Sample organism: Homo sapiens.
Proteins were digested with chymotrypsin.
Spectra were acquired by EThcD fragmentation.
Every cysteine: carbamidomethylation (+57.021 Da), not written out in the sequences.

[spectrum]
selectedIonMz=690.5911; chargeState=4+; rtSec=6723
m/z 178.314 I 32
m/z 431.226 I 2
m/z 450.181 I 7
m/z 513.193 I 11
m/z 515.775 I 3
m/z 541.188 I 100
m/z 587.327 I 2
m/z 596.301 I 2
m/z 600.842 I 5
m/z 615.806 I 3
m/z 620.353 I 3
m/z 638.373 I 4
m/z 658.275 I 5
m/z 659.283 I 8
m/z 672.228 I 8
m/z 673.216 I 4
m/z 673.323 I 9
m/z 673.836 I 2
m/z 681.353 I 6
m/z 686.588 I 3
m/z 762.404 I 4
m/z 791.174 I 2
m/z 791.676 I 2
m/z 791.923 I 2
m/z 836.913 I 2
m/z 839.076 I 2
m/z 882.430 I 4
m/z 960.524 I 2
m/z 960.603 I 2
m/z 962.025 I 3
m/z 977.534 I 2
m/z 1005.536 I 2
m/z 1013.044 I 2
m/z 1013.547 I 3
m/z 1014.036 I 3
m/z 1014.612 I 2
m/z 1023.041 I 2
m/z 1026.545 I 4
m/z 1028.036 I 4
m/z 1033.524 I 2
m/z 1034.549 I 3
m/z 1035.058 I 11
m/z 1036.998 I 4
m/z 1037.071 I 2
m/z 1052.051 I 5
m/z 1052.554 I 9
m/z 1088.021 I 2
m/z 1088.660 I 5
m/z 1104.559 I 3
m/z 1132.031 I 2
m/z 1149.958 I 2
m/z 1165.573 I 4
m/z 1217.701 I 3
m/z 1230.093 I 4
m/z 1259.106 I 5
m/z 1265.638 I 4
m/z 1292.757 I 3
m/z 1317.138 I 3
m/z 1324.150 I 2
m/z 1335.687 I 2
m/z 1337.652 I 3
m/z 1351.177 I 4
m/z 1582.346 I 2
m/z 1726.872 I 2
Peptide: AGVGERTREGNDLYHEMIESGVINL
Reliability: probable
Modifications: none; Molecular formula: C116H187N35O41S; Calculated monoisotopic mass: 2758.3344 Da; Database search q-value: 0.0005; Source protein: ATP synthase F(1) complex subunit beta, mitochondrial (ATP5F1B, P06576); Residues: 234-258; Organism: Homo sapiens; Measured neutral mass: 2758.335 Da
Fragment ions: [(1104.559, "y10"), (1036.998, "z18^2"), (1165.573, "z20^2"), (1230.093, "z21^2"), (431.226, "c5"), (587.327, "c6"), (515.775, "c10^2"), (836.913, "c15^2"), (1088.021, "c19^2"), (882.430, "c24^3"), (1337.652, "b13-H2O")]